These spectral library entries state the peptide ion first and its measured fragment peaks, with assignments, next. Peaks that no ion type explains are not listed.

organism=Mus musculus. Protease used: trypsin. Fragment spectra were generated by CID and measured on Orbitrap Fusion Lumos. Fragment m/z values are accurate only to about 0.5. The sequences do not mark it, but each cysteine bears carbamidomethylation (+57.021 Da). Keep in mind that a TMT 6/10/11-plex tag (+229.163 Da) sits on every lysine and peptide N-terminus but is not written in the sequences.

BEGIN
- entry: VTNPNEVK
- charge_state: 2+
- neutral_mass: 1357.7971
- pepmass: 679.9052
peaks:
301.26 183 [a1]
329.27 345 [b1]
376.32 366 [y1]
430.26 219 [b2]
475.38 394 [y2]
516.34 136 [a3]
526.43 73 [b3-H2O]
527.39 75 [b3-NH3]
544.39 598 [b3]
545.32 67 [b3 isotope]
604.41 96 [y3]
670.88 128 [precursor-H2O 2+]
701.40 55 [y4-NH3]
718.49 56 [y4]
755.57 62 [b5]
815.51 999 [y5]
816.48 197 [y5 isotope]
884.55 359 [b6]
885.54 64 [b6 isotope]
912.49 55 [y6-NH3]
929.62 282 [y6]
983.61 279 [b7]
1030.62 710 [y7]
1031.63 157 [y7 isotope]
END
ID confidence: 99%

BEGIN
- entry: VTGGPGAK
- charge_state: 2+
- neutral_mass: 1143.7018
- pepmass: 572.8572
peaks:
301.24 253 [a1]
329.25 412 [b1]
376.32 228 [y1]
430.32 195 [b2]
447.31 69 [y2]
487.34 158 [b3]
504.35 56 [y3]
544.36 263 [b4]
545.40 57 [b4 isotope]
563.86 212 [precursor-H2O 2+]
601.47 395 [y4]
658.43 209 [y5]
715.48 384 [y6]
769.49 114 [b7]
816.52 999 [y7]
817.50 168 [y7 isotope]
END
ID confidence: 99%